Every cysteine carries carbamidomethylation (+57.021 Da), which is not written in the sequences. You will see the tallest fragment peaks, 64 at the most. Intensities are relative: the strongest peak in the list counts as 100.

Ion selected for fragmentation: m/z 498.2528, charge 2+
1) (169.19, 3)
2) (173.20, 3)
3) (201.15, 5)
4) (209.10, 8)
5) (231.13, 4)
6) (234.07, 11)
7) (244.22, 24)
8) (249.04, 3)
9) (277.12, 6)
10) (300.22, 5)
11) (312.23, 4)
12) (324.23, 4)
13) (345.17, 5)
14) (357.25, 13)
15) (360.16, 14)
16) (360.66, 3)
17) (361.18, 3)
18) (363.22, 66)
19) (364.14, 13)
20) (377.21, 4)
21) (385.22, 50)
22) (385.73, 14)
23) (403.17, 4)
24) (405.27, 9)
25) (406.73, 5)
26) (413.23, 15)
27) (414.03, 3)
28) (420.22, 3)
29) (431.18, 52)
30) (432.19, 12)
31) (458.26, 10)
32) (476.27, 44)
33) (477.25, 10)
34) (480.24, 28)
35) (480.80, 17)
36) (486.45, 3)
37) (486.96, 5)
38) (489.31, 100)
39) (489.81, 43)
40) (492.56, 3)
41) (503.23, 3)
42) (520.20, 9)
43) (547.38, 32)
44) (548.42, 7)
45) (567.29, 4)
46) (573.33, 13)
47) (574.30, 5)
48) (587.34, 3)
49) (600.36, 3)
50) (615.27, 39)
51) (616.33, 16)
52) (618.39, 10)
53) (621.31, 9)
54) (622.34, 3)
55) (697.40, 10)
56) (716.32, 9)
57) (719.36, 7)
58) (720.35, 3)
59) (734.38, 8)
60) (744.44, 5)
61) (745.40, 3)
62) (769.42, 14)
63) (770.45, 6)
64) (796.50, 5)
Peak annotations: 234.07: y2 +SK; 363.22: y3 +E; 476.27: y4 +I; 547.38: y5 +A; 618.39: y6 +A; 719.36: y7 +T; 277.12: b2 +EF; 520.20: b5 +TAA; 345.17: y3-H2O; 458.26: y4-H2O; 600.36: y6-H2O; 360.16: b3-H2O; 431.18: b4-H2O; 615.27: b6-H2O; 744.44: b7-H2O; 734.38: a7; 489.31: precursor-H2O^2; 364.14: y3 M+1; 432.19: b4-H2O M+1; 477.25: y4 M+1; 548.42: y5 M+1; 616.33: b6-H2O M+1; 720.35: y7 M+1; 745.40: b7-H2O M+1
Assignment: EFTAAIESK (firm, 99%)
Modifications: none
Calculated monoisotopic mass: 994.4971 Da
Mass error: -6.1 ppm
Explained intensity: 57%
Bonds covered: 6 of 8
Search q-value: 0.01
Taxon: Prymnesium parvum
Measured neutral mass: 994.491 Da
Order not fixed by the main ion series: E1-F2, S8-K9

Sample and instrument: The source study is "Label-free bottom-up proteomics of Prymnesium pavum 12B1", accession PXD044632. Origin (species): Prymnesium parvum. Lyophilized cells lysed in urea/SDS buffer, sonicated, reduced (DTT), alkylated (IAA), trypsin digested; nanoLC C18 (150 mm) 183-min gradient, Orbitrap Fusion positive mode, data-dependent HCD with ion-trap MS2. Experimental condition: strain: 12B1; material: lyophilized cell pellet; extract: tryptic peptides (urea/SDS lysate). The proteins were cleaved with trypsin. Mass spectrometer Orbitrap Fusion, fragmentation CID. Fragment tolerance: 0.5 m/z.